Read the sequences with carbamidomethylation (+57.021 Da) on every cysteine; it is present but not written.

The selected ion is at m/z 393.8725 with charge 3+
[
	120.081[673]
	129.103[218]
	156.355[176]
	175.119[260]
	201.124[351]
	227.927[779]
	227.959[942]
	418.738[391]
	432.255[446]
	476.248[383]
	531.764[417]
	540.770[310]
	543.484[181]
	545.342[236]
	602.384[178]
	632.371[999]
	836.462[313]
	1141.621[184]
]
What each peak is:
175.119 → y1
432.255 → y3
545.342 → y4
632.371 → y5
836.462 → y7
418.738 → y7²⁺
476.248 → y8²⁺
540.770 → y9²⁺
531.764 → y9-H2O²⁺
201.124 → a2
120.081 → imm. F
Ranked matches:
1. VEDGFSLKER (high)
PTMs: none
Formula: C51H82N14O18
Theoretical neutral mass: 1178.5932 Da
Error: +2.1 ppm
Share of listed intensity explained: 64%
Bond coverage: 7 of 9
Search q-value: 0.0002

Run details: The study's record names Mus musculus and Heterocephalus glaber. Experimental condition: extract: in-gel tryptic digest. The digesting enzyme was trypsin. Fragmentation: HCD; instrument: Orbitrap Exploris 480.